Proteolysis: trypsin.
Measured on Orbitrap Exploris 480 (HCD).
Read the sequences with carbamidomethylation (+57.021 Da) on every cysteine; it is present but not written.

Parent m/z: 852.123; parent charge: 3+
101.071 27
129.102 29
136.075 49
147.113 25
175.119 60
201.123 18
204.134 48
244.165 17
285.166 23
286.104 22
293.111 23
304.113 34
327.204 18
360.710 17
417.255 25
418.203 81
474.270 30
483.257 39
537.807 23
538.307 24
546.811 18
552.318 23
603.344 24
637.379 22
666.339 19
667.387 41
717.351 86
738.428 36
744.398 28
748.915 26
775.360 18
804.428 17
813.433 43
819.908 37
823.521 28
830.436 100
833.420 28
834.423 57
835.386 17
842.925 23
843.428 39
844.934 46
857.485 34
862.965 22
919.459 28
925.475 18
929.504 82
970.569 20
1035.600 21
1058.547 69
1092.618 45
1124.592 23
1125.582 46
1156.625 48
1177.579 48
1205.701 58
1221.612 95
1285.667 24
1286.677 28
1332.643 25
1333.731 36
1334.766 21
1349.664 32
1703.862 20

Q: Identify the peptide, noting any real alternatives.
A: QRPGVVTLPSGLQYEVINEGNVGK (almost certain, 99%)

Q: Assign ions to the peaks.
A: y8 = 830.436 | y11 = 1221.612 | y7 = 717.351 | y9 = 929.504 | y10 = 1058.547 | b12 = 1205.701 | imm. Y = 136.075 | y2 = 204.134 | b11 = 1092.618 | b15^2+ = 813.433 | b13^2+ = 667.387 | internal-PSGLQ = 483.257 | y16-H2O^2+ = 843.428 | b7 = 738.428 | y12 = 1349.664 | y5 = 474.270 | y1-H2O = 129.102 | a1 = 101.071 | b14^2+ = 748.915 | y12-NH3 = 1332.643 | y1 = 147.113 | b8-H2O^2+ = 417.255 | b5 = 538.307 | b2 = 285.166 | b11-H2O^2+ = 537.807 | internal-YE = 293.111 | b6 = 637.379 | b16^2+ = 862.965 | b10 = 1035.600 | y16 = 1703.862 | y12-H2O^2+ = 666.339 | internal-VT = 201.123 | b11^2+ = 546.811 | internal-VIN = 327.204 | b7-H2O^2+ = 360.710 | b15-H2O^2+ = 804.428